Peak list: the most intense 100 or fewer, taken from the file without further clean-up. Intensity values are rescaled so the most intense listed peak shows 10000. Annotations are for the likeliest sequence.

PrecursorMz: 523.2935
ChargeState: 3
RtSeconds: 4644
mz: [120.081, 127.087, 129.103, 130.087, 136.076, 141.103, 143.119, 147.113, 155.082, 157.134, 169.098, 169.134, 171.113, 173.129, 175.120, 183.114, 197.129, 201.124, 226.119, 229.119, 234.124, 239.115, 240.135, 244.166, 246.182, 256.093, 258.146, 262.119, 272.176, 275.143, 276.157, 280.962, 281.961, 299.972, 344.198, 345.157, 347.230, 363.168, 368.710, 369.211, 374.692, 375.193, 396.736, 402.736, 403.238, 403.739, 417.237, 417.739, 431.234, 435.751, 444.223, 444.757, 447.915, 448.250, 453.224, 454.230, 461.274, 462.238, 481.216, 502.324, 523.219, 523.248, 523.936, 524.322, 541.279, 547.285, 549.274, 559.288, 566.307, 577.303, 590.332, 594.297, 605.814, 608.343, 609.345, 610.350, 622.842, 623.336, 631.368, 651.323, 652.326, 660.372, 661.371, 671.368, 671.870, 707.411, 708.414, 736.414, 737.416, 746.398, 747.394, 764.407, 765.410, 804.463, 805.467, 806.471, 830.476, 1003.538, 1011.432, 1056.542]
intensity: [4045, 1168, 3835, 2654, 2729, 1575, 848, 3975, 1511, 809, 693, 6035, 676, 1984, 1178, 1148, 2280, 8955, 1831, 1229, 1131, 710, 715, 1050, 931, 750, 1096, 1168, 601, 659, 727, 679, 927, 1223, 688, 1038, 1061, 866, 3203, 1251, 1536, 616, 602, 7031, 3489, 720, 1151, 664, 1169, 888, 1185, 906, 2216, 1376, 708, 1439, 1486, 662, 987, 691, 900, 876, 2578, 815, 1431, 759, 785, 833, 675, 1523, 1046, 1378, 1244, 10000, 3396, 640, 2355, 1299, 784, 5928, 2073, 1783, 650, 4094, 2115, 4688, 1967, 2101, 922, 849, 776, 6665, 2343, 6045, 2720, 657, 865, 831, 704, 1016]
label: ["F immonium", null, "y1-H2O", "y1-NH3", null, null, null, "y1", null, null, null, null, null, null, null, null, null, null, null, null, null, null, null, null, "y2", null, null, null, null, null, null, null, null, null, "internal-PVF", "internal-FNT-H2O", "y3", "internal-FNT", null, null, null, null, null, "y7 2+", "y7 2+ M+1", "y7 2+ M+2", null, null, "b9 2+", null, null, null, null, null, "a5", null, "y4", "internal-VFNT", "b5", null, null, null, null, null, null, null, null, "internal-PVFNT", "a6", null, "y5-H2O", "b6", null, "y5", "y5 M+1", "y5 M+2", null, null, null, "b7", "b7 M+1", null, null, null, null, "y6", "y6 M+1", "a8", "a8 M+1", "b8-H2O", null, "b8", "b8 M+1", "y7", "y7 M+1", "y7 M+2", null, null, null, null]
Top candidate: GGQTHLGLPVFNTVK [99%]
PTMs: none
Molecular formula: C71H114N20O20
Theoretical neutral mass: 1566.8518 Da
Precursor mass error: +4.4 ppm
Share of listed intensity explained: 50%
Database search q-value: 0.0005
Residues whose order the peaks leave open: G1-H5

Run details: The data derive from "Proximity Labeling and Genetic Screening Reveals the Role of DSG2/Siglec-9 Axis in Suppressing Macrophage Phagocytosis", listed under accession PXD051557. The specimen is from Homo sapiens. Sample conditions: strain: A375 melanoma cell line; material: cells; extract: streptavidin enrichment of biotinylated proteins. Cleavage enzyme: trypsin. Instrument = Q Exactive; fragmentation = HCD.